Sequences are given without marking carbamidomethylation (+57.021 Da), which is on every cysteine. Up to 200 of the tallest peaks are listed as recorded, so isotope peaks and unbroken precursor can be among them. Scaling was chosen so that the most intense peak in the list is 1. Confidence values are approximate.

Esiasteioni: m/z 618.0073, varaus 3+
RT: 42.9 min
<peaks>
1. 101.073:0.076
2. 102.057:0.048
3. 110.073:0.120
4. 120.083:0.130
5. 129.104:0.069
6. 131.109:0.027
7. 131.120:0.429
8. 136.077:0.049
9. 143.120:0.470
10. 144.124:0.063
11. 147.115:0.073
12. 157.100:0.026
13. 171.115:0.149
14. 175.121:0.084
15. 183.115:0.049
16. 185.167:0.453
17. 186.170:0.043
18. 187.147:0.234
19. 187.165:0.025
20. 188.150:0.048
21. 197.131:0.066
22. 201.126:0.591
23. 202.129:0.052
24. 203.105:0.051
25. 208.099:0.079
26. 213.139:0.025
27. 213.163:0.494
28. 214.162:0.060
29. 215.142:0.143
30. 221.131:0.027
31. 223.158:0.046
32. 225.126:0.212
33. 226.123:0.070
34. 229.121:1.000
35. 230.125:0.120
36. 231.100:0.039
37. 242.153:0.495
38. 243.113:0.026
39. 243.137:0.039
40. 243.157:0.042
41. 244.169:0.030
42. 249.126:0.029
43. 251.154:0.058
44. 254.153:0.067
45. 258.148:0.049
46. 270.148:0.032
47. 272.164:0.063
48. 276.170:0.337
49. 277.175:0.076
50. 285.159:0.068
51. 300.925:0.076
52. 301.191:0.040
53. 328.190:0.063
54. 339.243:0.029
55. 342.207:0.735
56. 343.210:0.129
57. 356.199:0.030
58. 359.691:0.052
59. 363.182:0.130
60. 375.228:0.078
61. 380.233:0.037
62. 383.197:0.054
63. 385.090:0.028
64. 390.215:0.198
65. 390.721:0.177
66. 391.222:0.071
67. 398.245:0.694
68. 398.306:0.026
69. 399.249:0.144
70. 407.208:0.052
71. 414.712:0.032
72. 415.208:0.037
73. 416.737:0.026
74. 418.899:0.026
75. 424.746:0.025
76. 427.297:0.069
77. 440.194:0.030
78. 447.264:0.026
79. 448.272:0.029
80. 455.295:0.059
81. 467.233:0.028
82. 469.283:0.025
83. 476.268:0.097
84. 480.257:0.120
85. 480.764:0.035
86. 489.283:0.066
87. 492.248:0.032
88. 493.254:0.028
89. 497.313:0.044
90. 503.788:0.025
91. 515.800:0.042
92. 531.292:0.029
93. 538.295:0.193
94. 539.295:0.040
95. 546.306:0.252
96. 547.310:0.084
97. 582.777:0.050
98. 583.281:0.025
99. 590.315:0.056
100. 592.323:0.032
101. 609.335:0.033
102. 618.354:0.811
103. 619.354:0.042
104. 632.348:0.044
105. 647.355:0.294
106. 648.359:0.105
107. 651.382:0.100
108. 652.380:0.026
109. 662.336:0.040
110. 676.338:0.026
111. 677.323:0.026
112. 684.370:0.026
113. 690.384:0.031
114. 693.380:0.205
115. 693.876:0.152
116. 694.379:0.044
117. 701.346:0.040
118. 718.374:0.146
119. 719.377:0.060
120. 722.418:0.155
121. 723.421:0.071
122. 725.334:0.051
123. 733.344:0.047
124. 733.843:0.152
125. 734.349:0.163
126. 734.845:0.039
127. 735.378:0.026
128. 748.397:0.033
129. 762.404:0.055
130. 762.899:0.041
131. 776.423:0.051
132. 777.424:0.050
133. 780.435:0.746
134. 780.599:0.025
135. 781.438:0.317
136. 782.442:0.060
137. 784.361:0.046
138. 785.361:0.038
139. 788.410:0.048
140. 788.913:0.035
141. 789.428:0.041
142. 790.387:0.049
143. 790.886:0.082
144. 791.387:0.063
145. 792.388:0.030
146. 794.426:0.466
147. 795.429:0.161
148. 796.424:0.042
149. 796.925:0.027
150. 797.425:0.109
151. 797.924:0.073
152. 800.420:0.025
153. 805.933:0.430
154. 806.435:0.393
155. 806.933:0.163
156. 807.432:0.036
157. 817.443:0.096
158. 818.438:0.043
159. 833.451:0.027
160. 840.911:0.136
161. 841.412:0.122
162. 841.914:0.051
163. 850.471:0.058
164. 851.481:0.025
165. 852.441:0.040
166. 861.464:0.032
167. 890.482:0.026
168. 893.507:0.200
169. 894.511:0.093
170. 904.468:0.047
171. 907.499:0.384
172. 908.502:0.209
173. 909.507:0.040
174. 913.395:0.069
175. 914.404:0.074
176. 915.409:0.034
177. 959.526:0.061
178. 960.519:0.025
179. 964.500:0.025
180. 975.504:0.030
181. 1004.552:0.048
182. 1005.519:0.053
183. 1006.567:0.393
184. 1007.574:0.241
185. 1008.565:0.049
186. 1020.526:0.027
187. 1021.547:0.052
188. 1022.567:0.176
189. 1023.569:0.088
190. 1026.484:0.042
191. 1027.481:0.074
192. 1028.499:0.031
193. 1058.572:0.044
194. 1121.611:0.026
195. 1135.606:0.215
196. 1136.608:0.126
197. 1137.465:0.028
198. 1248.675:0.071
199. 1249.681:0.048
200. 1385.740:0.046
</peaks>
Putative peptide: LQPQHINQVFTGVGASR
Probability correct: 99%
Mods: none | Formula: C81H130N26O24 | Calculated mass: 1850.9751 Da | Intensity explained: 27% | Cleavages seen: 12 of 16 | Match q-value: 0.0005 | Protein: KDGP aldolase family protein (RAK27_10195, A0AAW9K5T9) | Taxon: Carnobacterium maltaromaticum | Neutral mass: 1851.000 Da | Order taken from the database: L1-Q2, P3-Q4, G14-S16
Peak identities: 101.073 Imm-Q, 110.073 Imm-H, 120.083 Imm-F, 175.121 y1, 225.126 b2-NH3, 242.153 b2, 243.157 b2 M+1, 258.148 internal-TGV, 285.159 internal-GVGA, 356.199 internal-INQ, 363.182 internal-PQH, 390.215 y4, 476.268 internal-PQHI, 480.257 b8++, 489.283 y5, 493.254 internal-QHIN, 546.306 y6, 547.310 y6 M+1, 590.315 internal-PQHIN, 647.355 y7, 648.359 y7 M+1, 684.370 y13-H2O++, 693.380 y13++, 693.876 y13++ M+1, 694.379 y13++ M+2, 718.374 internal-PQHINQ, 719.377 internal-PQHINQ M+1, 748.397 y14-H2O++, 776.423 y8-H2O, 777.424 y8-H2O M+1, 794.426 y8, 795.429 y8 M+1, 797.425 y15-NH3++, 797.924 y15-NH3++ M+1, 805.933 y15++, 806.435 y15++ M+1, 806.933 y15++ M+2, 807.432 y15++ M+3, 959.526 b8, 1021.547 y10, 1135.606 y11, 1136.608 y11 M+1, 1248.675 y12, 1249.681 y12 M+1, 1385.740 y13
Probable second peptide in the scan: VEVGQAIYVEK/2 at m/z 617.85, with 147.115 y1, 229.121 b2, 328.190 b3, 375.228 y3, 538.295 y4, 651.382 y5, 722.418 y6, 850.471 y7, 907.499 y8, 1006.567 y9

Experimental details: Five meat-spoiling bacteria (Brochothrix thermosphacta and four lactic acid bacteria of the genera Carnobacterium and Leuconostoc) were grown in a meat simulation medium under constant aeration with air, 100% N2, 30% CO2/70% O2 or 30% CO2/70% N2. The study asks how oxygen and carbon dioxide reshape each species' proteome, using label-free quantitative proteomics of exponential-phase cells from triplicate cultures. Experimental condition: material: bacterial cells; medium: meat simulation medium; time: exponential growth phase. Cleavage enzyme: trypsin. These are HCD spectra acquired on Q Exactive HF-X.